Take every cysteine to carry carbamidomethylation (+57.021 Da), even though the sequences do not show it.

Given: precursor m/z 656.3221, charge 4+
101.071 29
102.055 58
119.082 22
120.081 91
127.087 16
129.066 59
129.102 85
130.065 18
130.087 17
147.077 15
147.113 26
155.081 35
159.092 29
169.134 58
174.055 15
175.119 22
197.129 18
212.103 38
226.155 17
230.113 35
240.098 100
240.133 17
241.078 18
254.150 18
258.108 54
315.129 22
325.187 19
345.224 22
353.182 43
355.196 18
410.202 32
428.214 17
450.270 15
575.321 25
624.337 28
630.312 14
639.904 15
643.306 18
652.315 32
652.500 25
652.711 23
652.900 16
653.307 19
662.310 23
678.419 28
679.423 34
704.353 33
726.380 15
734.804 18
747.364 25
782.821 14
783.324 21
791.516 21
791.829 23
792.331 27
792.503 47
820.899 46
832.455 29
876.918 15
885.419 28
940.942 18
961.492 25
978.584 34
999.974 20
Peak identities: 101.07 Q immonium, 102.06 a1, 120.08 F immonium, 127.09 internal-GP-CO, 155.08 internal-GP, 159.09 W immonium, 169.13 internal-PV-CO, 175.12 y1, 197.13 internal-PV, 230.11 a2, 240.10 b2-H2O, 241.08 b2-NH3, 254.15 internal-GPV, 258.11 b2, 345.22 y3, 353.18 b3-H2O, 355.20 internal-GPVT, 410.20 b4-H2O, 428.21 b4, 575.32 y5, 624.34 b6, 704.35 y6, 747.36 y12++, 820.90 y13++, 832.46 y7, 885.42 y14++, 940.94 y15-NH3++, 961.49 y8, 999.97 y16++
Proposed peptides:
- EQLGPVTQEFW(kyn)DNLEKETEGLR | 85%
Modifications: oxidation to kynurenine on W11 | Formula: C114H176N30O41 | Matched intensity: 53% | Cleavages seen: 12 of 21 | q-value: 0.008

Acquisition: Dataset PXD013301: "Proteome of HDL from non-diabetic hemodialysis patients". Species sampled: Homo sapiens. Recorded for this sample: material: HDL from plasma; clinical group: healthy control (potential kidney donor). Protease used: trypsin. Tandem mass spectra were obtained on Q Exactive.